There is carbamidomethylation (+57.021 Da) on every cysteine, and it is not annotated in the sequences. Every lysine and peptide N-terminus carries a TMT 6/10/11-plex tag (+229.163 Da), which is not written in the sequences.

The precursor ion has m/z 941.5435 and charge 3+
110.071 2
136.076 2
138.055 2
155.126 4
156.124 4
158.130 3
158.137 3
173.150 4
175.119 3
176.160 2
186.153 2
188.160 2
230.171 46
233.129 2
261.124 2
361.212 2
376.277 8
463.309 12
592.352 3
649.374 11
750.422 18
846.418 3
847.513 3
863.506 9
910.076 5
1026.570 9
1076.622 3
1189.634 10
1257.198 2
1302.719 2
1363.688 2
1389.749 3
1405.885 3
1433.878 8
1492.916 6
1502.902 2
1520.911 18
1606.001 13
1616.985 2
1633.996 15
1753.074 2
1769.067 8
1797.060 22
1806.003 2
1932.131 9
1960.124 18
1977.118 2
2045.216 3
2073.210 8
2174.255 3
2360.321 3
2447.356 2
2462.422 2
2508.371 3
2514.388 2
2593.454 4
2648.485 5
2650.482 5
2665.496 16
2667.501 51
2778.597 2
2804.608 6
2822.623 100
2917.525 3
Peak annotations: y1 376.277; y2 463.309; y3 592.352; y4 649.374; y5 750.422; y6 863.506; y7 1026.570; y8 1189.634; y9 1302.719; y10 1389.749; y15 2462.422; b1 361.212; b3 847.513; b5 1076.622; b6 1433.878; b7 1520.911; b8 1633.996; b9 1797.060; b10 1960.124; b11 2073.210; b12 2174.255; b14 2360.321; b15 2447.356; b7-H2O 1502.902; a6 1405.885; a7 1492.916; a8 1606.001; a9 1769.067; a10 1932.131; a11 2045.216; prec 2822.623; imm Y 136.076; tag ion 230.171
Proposed peptide: MKETQKSIYYITGESK
Confidence: 0.99
Molecular formula: C116[13C]16H216N24[15N]4O36S; Calculated monoisotopic mass: 2821.6071 Da; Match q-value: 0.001; Precursor neutral mass: 2821.609 Da

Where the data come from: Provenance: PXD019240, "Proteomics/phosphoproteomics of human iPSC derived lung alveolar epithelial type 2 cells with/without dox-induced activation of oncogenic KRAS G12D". Sample organism: Homo sapiens. Experimental condition: strain: iPSC line with NKX2-1 GFP and SFTPC tdTomato reporters; material: iPSC-derived alveolar epithelial type 2 cells; genotype: doxycycline-inducible KRAS G12D in AAVS1; extract: whole proteome; tmt mix: doxycycline vs vehicle. Digestion: trypsin. Instrument: Q Exactive HF-X. Multiply charged fragments may be listed at their singly charged m/z, since the data were charge-deconvoluted.